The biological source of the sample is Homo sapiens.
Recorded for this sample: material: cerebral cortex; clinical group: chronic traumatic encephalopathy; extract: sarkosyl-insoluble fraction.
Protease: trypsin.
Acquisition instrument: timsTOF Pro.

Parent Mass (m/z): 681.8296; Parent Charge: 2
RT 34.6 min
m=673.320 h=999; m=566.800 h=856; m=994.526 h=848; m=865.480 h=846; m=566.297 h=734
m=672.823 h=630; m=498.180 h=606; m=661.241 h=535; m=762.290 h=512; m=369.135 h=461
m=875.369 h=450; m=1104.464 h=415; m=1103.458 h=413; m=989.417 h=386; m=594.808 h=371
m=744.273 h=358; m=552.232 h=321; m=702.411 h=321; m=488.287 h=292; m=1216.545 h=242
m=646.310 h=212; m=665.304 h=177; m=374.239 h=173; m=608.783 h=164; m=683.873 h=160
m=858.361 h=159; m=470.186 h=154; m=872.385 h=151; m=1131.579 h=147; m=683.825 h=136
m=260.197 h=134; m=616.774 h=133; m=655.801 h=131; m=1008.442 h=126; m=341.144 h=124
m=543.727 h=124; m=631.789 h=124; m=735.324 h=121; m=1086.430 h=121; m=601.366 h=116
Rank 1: C(pam)GHEYTINNLK (very high, 99%)
Modifications: propionamide on C1; Chemical formula: C58H91N17O19S; Theoretical neutral mass: 1361.6398 Da; Mass error: +3.6 ppm; Intensity explained: 88%; Bond coverage: 10 of 10; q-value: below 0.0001; From protein: Hydroxyacylglutathione hydrolase, mitochondrial (HAGH, Q16775); Protein's organism: Homo sapiens; Stretches of unproven order: none
Peak identities:
m/z 260.197: y2
m/z 374.239: y3
m/z 488.287: y4
m/z 601.366: y5
m/z 702.411: y6
m/z 865.480: y7
m/z 994.526: y8
m/z 1131.579: y9
m/z 566.297: y9(2+)
m/z 594.808: y10(2+)
m/z 369.135: b3
m/z 498.180: b4
m/z 661.241: b5
m/z 762.290: b6
m/z 875.369: b7
m/z 989.417: b8
m/z 1103.458: b9
m/z 552.232: b9(2+)
m/z 1216.545: b10
m/z 608.783: b10(2+)
m/z 744.273: b6-18
m/z 1086.430: b9-17
m/z 543.727: b9-17(2+)
m/z 341.144: a3
m/z 470.186: a4
m/z 672.823: precursor-18(2+)
m/z 673.320: precursor-17(2+)
m/z 566.800: y9(2+) iso1
m/z 1104.464: b9 iso1